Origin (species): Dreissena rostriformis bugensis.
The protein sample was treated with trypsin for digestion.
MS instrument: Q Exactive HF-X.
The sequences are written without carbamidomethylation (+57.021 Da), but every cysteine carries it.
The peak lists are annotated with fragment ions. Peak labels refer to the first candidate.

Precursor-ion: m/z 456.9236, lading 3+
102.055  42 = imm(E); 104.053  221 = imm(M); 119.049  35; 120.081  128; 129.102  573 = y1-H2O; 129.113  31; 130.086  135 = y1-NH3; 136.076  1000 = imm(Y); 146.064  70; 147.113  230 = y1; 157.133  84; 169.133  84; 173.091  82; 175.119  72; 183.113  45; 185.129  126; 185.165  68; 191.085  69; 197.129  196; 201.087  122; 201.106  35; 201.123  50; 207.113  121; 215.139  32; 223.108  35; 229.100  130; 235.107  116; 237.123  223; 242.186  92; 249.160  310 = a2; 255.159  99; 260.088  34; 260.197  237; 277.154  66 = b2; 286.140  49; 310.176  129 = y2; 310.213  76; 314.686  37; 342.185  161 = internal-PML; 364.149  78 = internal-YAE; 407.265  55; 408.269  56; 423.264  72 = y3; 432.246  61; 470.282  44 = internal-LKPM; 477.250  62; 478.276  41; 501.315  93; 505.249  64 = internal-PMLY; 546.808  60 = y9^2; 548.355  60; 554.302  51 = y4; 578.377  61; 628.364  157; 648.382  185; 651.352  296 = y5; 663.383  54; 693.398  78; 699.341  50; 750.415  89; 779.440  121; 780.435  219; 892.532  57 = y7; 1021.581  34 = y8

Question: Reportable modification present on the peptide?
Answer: No, nothing to report.

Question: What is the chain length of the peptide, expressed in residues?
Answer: Number of residues: 11.

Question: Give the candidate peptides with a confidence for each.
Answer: LYAELKPMLYK - firm